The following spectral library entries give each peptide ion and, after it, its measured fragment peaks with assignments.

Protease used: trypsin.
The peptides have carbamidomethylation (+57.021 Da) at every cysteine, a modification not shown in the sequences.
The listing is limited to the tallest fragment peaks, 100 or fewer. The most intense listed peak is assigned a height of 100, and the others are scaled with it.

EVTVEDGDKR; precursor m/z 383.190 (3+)
1005.667 | 3.57
1000.509 | 4.28 [y9-H2O]
832.194 | 3.88
719.330 | 60.40 [y6]
701.317 | 7.18 [y6-H2O]
590.286 | 25.44 [y5]
484.318 | 3.41
475.260 | 14.82 [y4]
460.224 | 8.79 [y8++]
409.703 | 22.79 [y7++]
365.215 | 8.01
364.902 | 10.64
362.908 | 4.68
360.168 | 16.58 [y6++]
351.164 | 44.51 [y6-H2O++]
342.157 | 4.72
330.167 | 4.56 [b3]
312.155 | 5.90 [b3-H2O]
303.214 | 59.72 [y2]
302.761 | 3.89
295.647 | 7.22 [y5++]
286.185 | 4.42 [y2-NH3]
241.957 | 3.70
238.134 | 17.14 [y4++]
229.118 | 7.06 [b2]
222.899 | 6.51
212.874 | 5.00
211.107 | 11.19 [b2-H2O]
201.123 | 62.16 [a2]
187.144 | 6.90
183.113 | 79.30
175.118 | 24.83 [y1]
173.128 | 100.00
155.117 | 7.56
152.208 | 3.16
140.699 | 3.40
138.091 | 5.57
129.102 | 16.13
110.071 | 5.13
102.055 | 9.41 [a1]
101.071 | 7.53
Assignment confidence: 99%

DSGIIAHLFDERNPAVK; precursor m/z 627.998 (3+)
1521.934 | 5.43
1188.631 | 23.12 [y10]
1151.565 | 5.54
1096.570 | 7.56
1075.553 | 32.71 [y9]
1069.533 | 13.27 [b10]
1042.528 | 9.22
954.495 | 6.46 [b9]
928.477 | 9.92 [y8]
868.438 | 6.71 [b16++]
867.471 | 9.10
840.461 | 31.49 [y15++]
830.380 | 9.40
819.417 | 14.82
818.902 | 15.88 [b15++]
813.465 | 23.30 [y7]
812.450 | 10.11
811.964 | 7.26 [y14++]
761.393 | 7.76
755.411 | 100.00 [y13++]
746.906 | 5.65 [y13-NH3++]
738.898 | 5.95
734.862 | 14.29 [b13++]
717.877 | 10.63
698.869 | 84.77 [y12++]
697.357 | 7.34
690.343 | 6.74
682.360 | 11.88
677.352 | 7.30
667.349 | 16.48
663.351 | 56.54 [y11++]
639.361 | 6.20
632.823 | 27.93
625.817 | 6.62
595.321 | 8.66 [y10++ M+1]
594.824 | 7.36 [y10++]
590.297 | 6.12
585.282 | 7.23
584.288 | 8.65
576.288 | 13.57
568.286 | 15.81
562.288 | 7.28
560.979 | 6.28
557.291 | 6.04 [b6]
541.274 | 7.09
540.762 | 10.17
539.291 | 5.32 [b6-H2O]
513.250 | 11.30
503.943 | 11.13
442.572 | 5.87
435.269 | 9.17 [internal IIAH]
414.269 | 11.65 [y4]
407.283 | 5.54
407.230 | 74.90 [y7++]
373.172 | 33.45 [b4]
355.159 | 5.61 [b4-H2O]
345.177 | 47.29 [a4]
342.714 | 5.67 [y6++]
327.165 | 8.64
322.188 | 49.15 [internal IAH]
322.151 | 6.22
302.759 | 9.42
284.197 | 8.84 [internal GII]
260.088 | 36.99 [b3]
258.145 | 8.16 [internal SGI]
251.150 | 17.87 [internal HL]
249.123 | 6.08
246.182 | 16.44 [y2]
242.077 | 91.21 [b3-H2O]
229.121 | 5.08
227.177 | 6.79 [internal II]
223.155 | 10.09 [internal HL-CO]
209.104 | 23.36 [internal AH]
203.067 | 15.47 [b2]
201.123 | 15.93
199.181 | 11.30 [internal II-CO]
197.056 | 6.90
187.144 | 7.48
185.056 | 25.02 [b2-H2O]
183.150 | 9.93
181.108 | 5.11 [internal AH-CO]
175.119 | 11.72
175.071 | 50.39 [a2]
171.113 | 7.09 [internal GI]
170.061 | 6.98
169.097 | 5.41 [internal PA]
159.092 | 10.52
157.133 | 5.58
157.060 | 8.34
147.113 | 53.96 [y1]
143.118 | 32.67 [internal GI-CO]
141.102 | 5.37 [internal PA-CO]
136.076 | 15.71
130.086 | 36.79 [y1-NH3]
130.050 | 10.19
129.102 | 40.04 [y1-H2O]
120.081 | 49.15 [imm(F)]
115.050 | 8.40
110.072 | 34.86 [imm(H)]
101.072 | 6.35
Assignment confidence: 99%

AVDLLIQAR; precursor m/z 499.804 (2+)
828.494 | 100.00 [y7]
811.474 | 4.15 [y7-NH3]
773.432 | 3.91
726.324 | 5.19
713.466 | 35.55 [y6]
602.922 | 3.98
600.382 | 55.47 [y5]
563.256 | 3.92
540.270 | 5.68
487.298 | 62.79 [y4]
414.250 | 4.06
399.223 | 8.44 [b4]
374.214 | 15.38 [y3]
371.228 | 5.28 [a4]
357.184 | 4.09 [y3-NH3]
342.203 | 11.43 [internal DLL]
286.139 | 49.46 [b3]
254.151 | 4.13
246.156 | 4.64 [y2]
242.148 | 5.63 [internal IQ]
239.175 | 4.51
229.119 | 10.60 [internal DL]
227.176 | 6.51 [internal LL]
216.123 | 4.47
215.102 | 3.79 [internal VD]
210.026 | 6.72
201.123 | 22.24 [internal DL-CO]
199.180 | 12.98 [internal LL-CO]
187.107 | 8.70 [internal VD-CO]
175.119 | 29.93 [y1]
173.129 | 3.80
171.113 | 32.03 [b2]
158.092 | 9.41 [y1-NH3]
147.113 | 6.51
143.118 | 92.33 [a2]
136.076 | 16.59
130.086 | 6.62
129.102 | 13.00
126.540 | 3.54
120.081 | 19.42
112.087 | 3.59 [imm(R-NH3)]
110.071 | 14.20
104.054 | 4.16
102.055 | 5.97
Assignment confidence: 99%

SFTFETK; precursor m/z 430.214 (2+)
772.387 | 1.56 [y6]
771.421 | 2.20
761.423 | 1.67
759.431 | 2.24
754.373 | 1.95 [y6-H2O]
745.438 | 2.14
744.425 | 2.01
701.421 | 1.55
691.343 | 1.81
654.391 | 3.23
635.302 | 4.11
625.318 | 29.47 [y5]
607.306 | 2.88 [y5-H2O]
601.367 | 3.66
524.273 | 10.85 [y4]
488.283 | 2.51
479.217 | 2.02
472.321 | 3.94
461.203 | 1.50
454.276 | 2.22
421.205 | 1.45 [precursor-H2O++]
413.153 | 2.27
412.263 | 1.55
379.171 | 1.67
378.162 | 6.51
377.692 | 2.28 [y6-H2O++]
377.203 | 8.63 [y3]
361.027 | 2.13
360.154 | 1.75
360.028 | 12.68
359.241 | 2.95
359.193 | 15.72 [y3-H2O]
359.030 | 4.94
351.705 | 1.46
351.211 | 1.70
342.017 | 3.39
341.182 | 1.64
312.714 | 1.89
288.204 | 3.74
277.117 | 2.74 [internal FE]
273.163 | 1.49
270.155 | 1.53
267.181 | 3.12
259.166 | 1.66
249.124 | 13.78 [internal FT]
248.160 | 28.69 [y2]
246.180 | 1.44
235.107 | 8.38 [b2]
232.653 | 3.09
231.114 | 1.50 [internal FT-H2O]
230.150 | 5.91 [y2-H2O]
228.135 | 1.54
227.103 | 2.51
226.144 | 1.54
226.121 | 1.45
224.636 | 1.73
221.128 | 15.11 [internal FT-CO]
221.105 | 1.66
218.655 | 3.01
215.139 | 1.52
213.134 | 3.10
212.138 | 1.45
212.042 | 1.44
211.977 | 1.54
210.951 | 1.78
210.639 | 4.27
208.953 | 4.61
207.113 | 100.00 [a2]
201.124 | 3.66
200.139 | 3.17
199.108 | 2.11
197.129 | 1.69
196.108 | 3.41
187.144 | 5.69
187.107 | 1.40
185.128 | 3.37
185.091 | 1.39
183.113 | 1.95
176.107 | 1.71
175.119 | 8.88
173.128 | 3.34
171.113 | 3.52
167.056 | 1.81
162.091 | 11.82
158.092 | 1.96
157.134 | 2.15
149.045 | 1.83
147.113 | 11.32 [y1]
144.081 | 3.82
143.118 | 7.78
136.076 | 5.96
130.086 | 7.71 [y1-NH3]
129.102 | 21.58 [y1-H2O]
120.081 | 42.21 [imm(F)]
110.072 | 7.84
104.053 | 1.62
103.055 | 1.50
102.092 | 1.46
102.055 | 3.15 [imm(E)]
101.072 | 1.91
Assignment confidence: 99%

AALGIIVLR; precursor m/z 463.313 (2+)
783.544 | 28.56 [y7]
685.401 | 2.93
670.460 | 100.00 [y6]
664.380 | 8.95
661.384 | 5.60
647.358 | 1.93
613.440 | 23.36 [y5]
590.347 | 3.38
536.315 | 5.59
500.355 | 54.93 [y4]
499.296 | 3.80
480.254 | 2.37
448.221 | 3.59
398.280 | 2.80
387.271 | 23.60 [y3]
385.254 | 3.36
383.266 | 4.16 [internal GIIV]
360.030 | 2.87
347.228 | 2.24
332.808 | 1.82
324.227 | 2.58
321.052 | 2.18
313.186 | 13.81 [b4]
288.202 | 6.81 [y2]
285.194 | 4.83 [a4]
284.197 | 15.27 [internal LGI]
276.192 | 5.52
271.177 | 7.98 [y2-NH3]
270.145 | 2.92
266.889 | 1.89
261.157 | 2.22
256.164 | 3.25 [b3]
242.150 | 6.24 [internal ALG]
233.165 | 8.00
227.176 | 4.18 [internal II]
213.160 | 5.53 [internal IV]
211.144 | 7.42
210.026 | 3.83
206.218 | 1.81
201.124 | 3.02
199.180 | 4.29 [internal II-CO]
187.108 | 1.90
185.165 | 2.14 [internal IV-CO]
185.128 | 2.65 [internal AL]
175.119 | 26.15 [y1]
173.129 | 4.97
172.108 | 3.33
171.113 | 6.81 [internal LG]
159.092 | 8.39
158.093 | 3.04 [y1-NH3]
157.133 | 9.19 [internal AL-CO]
155.081 | 2.01
148.746 | 1.91
147.113 | 3.29
143.118 | 5.16 [internal LG-CO]
143.081 | 18.41 [b2]
136.076 | 3.94
133.085 | 4.16
130.065 | 2.91
129.102 | 4.57
120.081 | 26.54
115.087 | 21.80 [a2]
115.022 | 1.50
114.295 | 1.75
110.071 | 5.55
Assignment confidence: 99%

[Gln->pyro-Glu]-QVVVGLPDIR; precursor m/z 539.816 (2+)
1072.516 | 2.10
769.458 | 18.88 [y7]
670.387 | 72.71 [y6]
613.366 | 7.29 [y5]
500.283 | 46.36 [y4]
483.254 | 8.18 [y4-NH3]
467.274 | 2.54
466.265 | 16.99 [b5]
438.271 | 3.41 [a5]
409.244 | 17.32 [b4]
381.251 | 13.79 [a4]
310.176 | 27.49 [b3]
302.807 | 4.43
289.164 | 1.96
288.203 | 100.00 [y2]
282.181 | 11.47 [a3]
271.177 | 2.61 [y2-NH3]
256.166 | 3.05 [internal VVG]
242.185 | 2.50
228.135 | 2.41
213.087 | 4.25 [internal PD]
210.026 | 2.82
201.123 | 3.22
199.143 | 4.46 [internal VV]
193.699 | 2.03
183.114 | 2.64 [a2]
175.119 | 14.55 [y1]
171.149 | 9.80 [internal VV-CO]
159.092 | 2.47
157.097 | 2.64 [internal VG]
136.076 | 4.92
129.102 | 3.70 [internal VG-CO]
120.081 | 16.17
116.071 | 2.32
110.072 | 4.13
102.055 | 2.03
Assignment confidence: 99%